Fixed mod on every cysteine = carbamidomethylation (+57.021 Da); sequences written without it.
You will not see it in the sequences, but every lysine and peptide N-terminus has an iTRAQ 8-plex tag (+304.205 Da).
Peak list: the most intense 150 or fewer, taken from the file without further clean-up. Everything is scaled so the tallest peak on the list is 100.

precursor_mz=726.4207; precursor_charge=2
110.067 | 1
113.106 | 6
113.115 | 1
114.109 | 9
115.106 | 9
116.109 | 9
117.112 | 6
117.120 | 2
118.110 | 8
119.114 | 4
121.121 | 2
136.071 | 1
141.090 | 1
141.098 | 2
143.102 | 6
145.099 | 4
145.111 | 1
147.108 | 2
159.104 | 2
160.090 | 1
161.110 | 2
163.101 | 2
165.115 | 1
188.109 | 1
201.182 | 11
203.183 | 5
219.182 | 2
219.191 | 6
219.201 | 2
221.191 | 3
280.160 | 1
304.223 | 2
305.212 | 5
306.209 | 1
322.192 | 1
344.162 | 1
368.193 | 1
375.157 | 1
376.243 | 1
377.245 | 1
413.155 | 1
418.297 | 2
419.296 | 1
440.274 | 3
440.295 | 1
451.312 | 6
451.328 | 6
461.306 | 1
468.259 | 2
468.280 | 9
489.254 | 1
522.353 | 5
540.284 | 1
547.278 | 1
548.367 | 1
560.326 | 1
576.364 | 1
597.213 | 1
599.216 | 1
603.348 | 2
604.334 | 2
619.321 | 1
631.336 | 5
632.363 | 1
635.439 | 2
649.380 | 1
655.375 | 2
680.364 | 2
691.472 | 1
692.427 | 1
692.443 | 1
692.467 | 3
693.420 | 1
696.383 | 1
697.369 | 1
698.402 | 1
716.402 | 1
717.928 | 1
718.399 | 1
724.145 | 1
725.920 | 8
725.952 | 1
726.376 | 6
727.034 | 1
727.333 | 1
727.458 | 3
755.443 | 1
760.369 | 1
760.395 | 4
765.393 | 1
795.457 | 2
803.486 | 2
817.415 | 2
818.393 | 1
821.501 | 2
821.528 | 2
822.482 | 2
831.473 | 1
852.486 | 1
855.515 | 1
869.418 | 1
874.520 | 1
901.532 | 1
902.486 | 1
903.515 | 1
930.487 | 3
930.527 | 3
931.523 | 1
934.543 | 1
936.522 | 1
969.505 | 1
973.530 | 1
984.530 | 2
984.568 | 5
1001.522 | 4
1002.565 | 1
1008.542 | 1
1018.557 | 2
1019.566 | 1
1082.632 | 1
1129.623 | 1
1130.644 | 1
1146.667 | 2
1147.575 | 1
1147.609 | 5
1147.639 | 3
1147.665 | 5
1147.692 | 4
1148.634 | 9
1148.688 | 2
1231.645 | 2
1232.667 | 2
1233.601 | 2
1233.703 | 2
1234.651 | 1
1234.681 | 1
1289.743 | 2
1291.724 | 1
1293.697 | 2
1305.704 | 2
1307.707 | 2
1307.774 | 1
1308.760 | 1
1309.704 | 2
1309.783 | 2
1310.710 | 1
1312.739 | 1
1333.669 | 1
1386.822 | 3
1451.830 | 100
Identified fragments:
y1 451.312
y2 522.353
y3 635.439
y4 692.467
y5 821.501
y6 984.568
b1 468.280
b2 631.336
b3 760.395
b4 817.415
b5 930.487
b6 1001.522
y5-18 803.486
a1 440.274
a2 603.348
a5 902.486
a6 973.530
prec 1451.830
cleaved tag 305.212
reporter ion 113.106
reporter ion 113.115
reporter ion 114.109
reporter ion 115.106
reporter ion 116.109
reporter ion 117.112
reporter ion 117.120
reporter ion 118.110
reporter ion 119.114
reporter ion 121.121
Peptide: YYEGLAK
Assignment confidence: 99%
Alternatives: nothing close
Chemical formula: C54[13C]14H106N14[15N]2O18 | Share of listed intensity explained: 49% | Bond coverage: 6 of 6 | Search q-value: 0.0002 | Protein match: Protein transport protein SEC23 (Ahy_B03g061792, A0A444ZRY2) | Residues: 345-351 | Taxon: Arachis hypogaea | Measured neutral mass: 1450.827 Da | Order not shown by the fragments: none

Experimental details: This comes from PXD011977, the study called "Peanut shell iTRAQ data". The sample was prepared from Arachis hypogaea. Conditions of this sample: run type: fraction series; material: shell; extract: high-pH reversed-phase peptide fraction; itraq channels: mixed treatment conditions. Protease for the digest: trypsin. Measured on TripleTOF 5600.